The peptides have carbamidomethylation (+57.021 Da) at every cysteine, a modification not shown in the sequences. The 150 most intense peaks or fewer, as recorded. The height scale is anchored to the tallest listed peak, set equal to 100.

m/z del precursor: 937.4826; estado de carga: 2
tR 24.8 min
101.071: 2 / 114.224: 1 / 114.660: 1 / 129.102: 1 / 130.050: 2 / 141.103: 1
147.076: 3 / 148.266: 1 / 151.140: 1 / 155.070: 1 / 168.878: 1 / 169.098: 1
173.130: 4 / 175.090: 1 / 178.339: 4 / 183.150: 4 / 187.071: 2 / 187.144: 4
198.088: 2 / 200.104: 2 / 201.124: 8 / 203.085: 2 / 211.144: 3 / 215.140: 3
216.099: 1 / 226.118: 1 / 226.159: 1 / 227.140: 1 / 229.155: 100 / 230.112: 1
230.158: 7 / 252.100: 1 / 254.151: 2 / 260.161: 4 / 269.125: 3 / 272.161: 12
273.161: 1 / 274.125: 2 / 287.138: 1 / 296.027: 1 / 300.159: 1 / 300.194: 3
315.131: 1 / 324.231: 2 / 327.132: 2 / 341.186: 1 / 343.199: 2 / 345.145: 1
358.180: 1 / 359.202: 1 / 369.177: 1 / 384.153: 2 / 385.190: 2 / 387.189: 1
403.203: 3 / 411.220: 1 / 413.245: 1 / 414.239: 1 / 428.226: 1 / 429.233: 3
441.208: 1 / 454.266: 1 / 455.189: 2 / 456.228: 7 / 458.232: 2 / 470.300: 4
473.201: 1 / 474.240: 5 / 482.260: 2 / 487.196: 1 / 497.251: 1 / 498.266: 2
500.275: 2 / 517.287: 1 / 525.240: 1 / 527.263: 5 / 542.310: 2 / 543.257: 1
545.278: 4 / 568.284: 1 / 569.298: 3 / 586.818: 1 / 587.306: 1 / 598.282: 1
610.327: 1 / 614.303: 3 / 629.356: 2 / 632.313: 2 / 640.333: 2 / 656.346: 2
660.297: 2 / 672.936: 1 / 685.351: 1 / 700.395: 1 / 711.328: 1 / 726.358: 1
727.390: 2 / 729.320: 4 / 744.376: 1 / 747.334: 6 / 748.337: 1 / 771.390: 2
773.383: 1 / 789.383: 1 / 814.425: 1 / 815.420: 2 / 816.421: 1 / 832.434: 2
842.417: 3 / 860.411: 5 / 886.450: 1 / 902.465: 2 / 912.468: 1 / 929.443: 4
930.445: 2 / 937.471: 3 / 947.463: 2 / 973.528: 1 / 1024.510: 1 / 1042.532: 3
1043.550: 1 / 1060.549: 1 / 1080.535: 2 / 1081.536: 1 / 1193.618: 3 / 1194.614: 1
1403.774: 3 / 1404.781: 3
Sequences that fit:
* SLAMAASDISLLDAQSAPL: very strong
PTMs: none | Calculated mass: 1872.9503 Da | Mass error: +0.2 ppm | Explained intensity: 64% | Backbone bonds with an ion: 12 of 18 | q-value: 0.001 | Source protein: Beta-lactoglobulin (LGB, P02754) | Protein positions: 37-55 | Organism: Bos taurus | Order taken from the database: S1-L2, L12-S16, P18-L19
Peaks accounted for: 229.155 [y2]; 300.194 [y3]; 814.425 [y8]; 201.124 [b2]; 272.161 [b3]; 403.203 [b4]; 474.240 [b5]; 545.278 [b6]; 632.313 [b7]; 747.334 [b8]; 860.411 [b9]; 947.463 [b10]; 1060.549 [b11]; 211.144 [y2-H2O]; 498.266 [y5-NH3]; 569.298 [y6-NH3]; 254.151 [b3-H2O]; 385.190 [b4-H2O]; 456.228 [b5-H2O]; 527.263 [b6-H2O]; 614.303 [b7-H2O]; 729.320 [b8-H2O]; 842.417 [b9-H2O]; 929.443 [b10-H2O]; 1042.532 [b11-H2O]; 173.130 [a2]; 141.103 [int. AP-CO]; 169.098 [int. AP]; 175.090 [int. AM-CO]; 187.071 [int. DA]; 198.088 [int. QS-H2O]; 200.104 [int. AQ]; 203.085 [int. AM]; 216.099 [int. QS]; 230.112 [int. AAS]; 269.125 [int. AQS-H2O]; 274.125 [int. AMA]; 287.138 [int. AQS]; 300.159 [int. LDA]; 315.131 [int. DAQ]; 387.189 [int. ASDI]; 429.233 [int. DISL]; 101.071 [Imm-Q]; 230.158 [y2 isotope]; 748.337 [b8 isotope]; 930.445 [b10-H2O isotope]

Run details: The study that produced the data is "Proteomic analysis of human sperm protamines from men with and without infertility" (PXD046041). The sample material stems from Homo sapiens. Conditions of this sample: material: sperm; extract: acid-extracted protamines, gel bands of protamine 1 and 2. Enzymatic digestion was performed using chymotrypsin. Instrument of acquisition: Orbitrap Fusion Lumos.